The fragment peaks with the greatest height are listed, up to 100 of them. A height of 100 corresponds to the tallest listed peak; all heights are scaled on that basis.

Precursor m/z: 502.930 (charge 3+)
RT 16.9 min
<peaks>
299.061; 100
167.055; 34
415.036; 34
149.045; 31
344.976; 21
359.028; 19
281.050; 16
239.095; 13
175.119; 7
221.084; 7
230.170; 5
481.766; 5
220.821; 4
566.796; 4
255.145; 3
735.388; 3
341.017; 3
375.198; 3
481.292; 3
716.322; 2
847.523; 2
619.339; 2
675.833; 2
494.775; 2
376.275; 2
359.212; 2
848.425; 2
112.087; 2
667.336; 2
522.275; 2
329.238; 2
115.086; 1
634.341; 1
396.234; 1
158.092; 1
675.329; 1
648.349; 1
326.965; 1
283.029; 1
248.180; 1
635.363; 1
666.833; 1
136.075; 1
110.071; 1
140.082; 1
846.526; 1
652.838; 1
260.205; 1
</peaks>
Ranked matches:
- [TMT6plex]-EYLRPEDAER (fairly high, 90%)
Share of listed intensity explained: 9%
Bonds covered: 6 of 9
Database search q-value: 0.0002
Neutral mass: 1505.768 Da
Ion assignments: {"y(1)": 175.119, "tag ion": 230.170, "b(7)^2+": 566.796, "y(3)": 375.198, "y(6)": 716.322, "b(1)": 359.212, "R-NH3 immonium": 112.087, "b(9)^2+ M+1": 667.336, "b(2)": 522.275, "b(4)^2+": 396.234, "y(1)-NH3": 158.092, "b(3)": 635.363, "b(9)^2+": 666.833, "Y immonium": 136.075}

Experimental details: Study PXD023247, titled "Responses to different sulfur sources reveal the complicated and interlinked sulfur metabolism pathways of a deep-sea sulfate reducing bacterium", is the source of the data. Species: Oceanidesulfovibrio marinus. Sample details: run type: fraction series; strain: CS1; material: cells. The protein sample was treated with trypsin for digestion. Note that the data were acquired on Q Exactive Plus with HCD fragmentation.